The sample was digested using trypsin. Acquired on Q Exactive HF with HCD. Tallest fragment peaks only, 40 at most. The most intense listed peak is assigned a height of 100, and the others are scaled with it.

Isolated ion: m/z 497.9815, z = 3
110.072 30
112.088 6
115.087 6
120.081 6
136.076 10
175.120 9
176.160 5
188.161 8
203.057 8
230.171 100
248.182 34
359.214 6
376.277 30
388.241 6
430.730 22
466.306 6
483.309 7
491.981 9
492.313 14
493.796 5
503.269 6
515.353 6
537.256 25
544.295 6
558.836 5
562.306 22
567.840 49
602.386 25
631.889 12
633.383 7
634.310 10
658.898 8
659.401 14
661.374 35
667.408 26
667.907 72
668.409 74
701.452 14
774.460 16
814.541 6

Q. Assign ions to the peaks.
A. 112.09 is imm R-NH3; 230.17 is whole tag; 376.28 is y1; 388.24 is b2; 491.98 is p-H2O+++; 492.31 is p-H2O+++ isotope; 515.35 is y2-NH3; 544.30 is b4-H2O; 558.84 is b9++; 562.31 is b4; 602.39 is y3-NH3; 633.38 is a5; 661.37 is b5; 701.45 is y4-NH3; 774.46 is b6; 814.54 is y5-NH3

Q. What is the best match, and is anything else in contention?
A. (tmt)-GTSSVIVSRK(tmt)
ID confidence: 0.99

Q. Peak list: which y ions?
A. y1.

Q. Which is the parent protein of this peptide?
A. F-box/WD repeat-containing protein 11 (FBXW11, Q9UKB1), residues 53 to 62.

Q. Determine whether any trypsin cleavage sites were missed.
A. The number of missed sites is 1: after R9.

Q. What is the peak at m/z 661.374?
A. m/z 661.374 represents b5, namely the first 5 residues (GTSSV), charge 1+.